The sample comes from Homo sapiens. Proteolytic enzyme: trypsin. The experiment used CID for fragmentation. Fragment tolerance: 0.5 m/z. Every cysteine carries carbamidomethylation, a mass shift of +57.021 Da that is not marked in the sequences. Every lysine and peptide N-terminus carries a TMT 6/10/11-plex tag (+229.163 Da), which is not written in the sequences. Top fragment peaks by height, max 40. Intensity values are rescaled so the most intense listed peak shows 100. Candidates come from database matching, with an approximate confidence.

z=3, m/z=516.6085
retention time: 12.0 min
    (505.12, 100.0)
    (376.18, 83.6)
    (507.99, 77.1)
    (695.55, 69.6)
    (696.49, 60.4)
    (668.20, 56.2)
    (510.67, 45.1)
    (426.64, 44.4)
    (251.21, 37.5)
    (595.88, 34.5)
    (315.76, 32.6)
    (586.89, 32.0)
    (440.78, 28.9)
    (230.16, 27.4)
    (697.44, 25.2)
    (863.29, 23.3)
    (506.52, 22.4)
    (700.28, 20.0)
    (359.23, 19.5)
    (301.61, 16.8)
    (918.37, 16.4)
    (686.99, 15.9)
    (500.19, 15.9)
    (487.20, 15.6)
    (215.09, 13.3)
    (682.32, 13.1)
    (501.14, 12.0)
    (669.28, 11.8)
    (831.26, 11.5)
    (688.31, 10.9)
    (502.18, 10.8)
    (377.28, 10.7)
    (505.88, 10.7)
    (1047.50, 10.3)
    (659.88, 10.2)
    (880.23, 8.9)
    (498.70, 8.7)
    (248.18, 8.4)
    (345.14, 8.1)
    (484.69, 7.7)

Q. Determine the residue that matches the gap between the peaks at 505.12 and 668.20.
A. The match is tyrosine (Y): gap 163.08, residue mass 163.06.

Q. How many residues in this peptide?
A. 8 residues.

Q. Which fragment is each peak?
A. 251.21 b2++, 315.76 b3++, 359.23 b4++ or y1-NH3+, 376.18 y1+, 377.28 y1+ iso1, 440.78 b5++, 487.20 y2-H2O+, 505.12 y2+, 510.67 p-H2O+++, 586.89 b7++, 668.20 y3+, 669.28 y3+ iso1, 831.26 y4+, 880.23 b5+, 918.37 y5+, 1047.50 y6+

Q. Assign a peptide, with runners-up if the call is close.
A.
  RDESYYEK [very high]

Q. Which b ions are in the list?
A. b2, b3, b5 and b7.